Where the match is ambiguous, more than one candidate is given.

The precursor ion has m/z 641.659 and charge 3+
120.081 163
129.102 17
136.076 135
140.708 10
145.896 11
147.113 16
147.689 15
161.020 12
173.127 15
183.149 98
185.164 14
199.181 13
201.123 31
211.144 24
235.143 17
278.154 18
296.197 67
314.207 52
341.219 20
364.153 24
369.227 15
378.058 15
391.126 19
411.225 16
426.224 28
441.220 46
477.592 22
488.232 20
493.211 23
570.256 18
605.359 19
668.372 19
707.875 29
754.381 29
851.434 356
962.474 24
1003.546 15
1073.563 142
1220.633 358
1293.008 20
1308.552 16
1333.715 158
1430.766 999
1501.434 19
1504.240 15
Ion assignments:
immonium F: 120.081
immonium Y: 136.076
int(PI-28): 183.149
int(PI): 211.144
y3: 369.227
b4: 493.211
y5-17: 605.359
y9: 1073.563
y10: 1220.633
y11: 1333.715
y12: 1430.766
Peptide matches:
- (-17.03)-QAYFPIFGEQHPRPPR: 0.90
Modifications: cyclisation to pyroglutamate on the N-terminus
Elemental formula: C91H127N25O22
Cleavages seen: 5 of 15
Observed mass: 1921.955 Da
Stretches of unproven order: Q1-F4, G8-R13, P14-R16

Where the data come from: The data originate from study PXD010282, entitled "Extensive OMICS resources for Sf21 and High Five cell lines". The study's record names Spodoptera frugiperda and Trichoplusia ni. The sample: strain: High Five; material: cells; extract: tryptic peptides, high pH reversed-phase prefractionated; method: MaxQuant Andromeda peak list, HCD FTMS. Proteins were subjected to digestion with trypsin. Note that fragments of known charge are reported as if singly charged.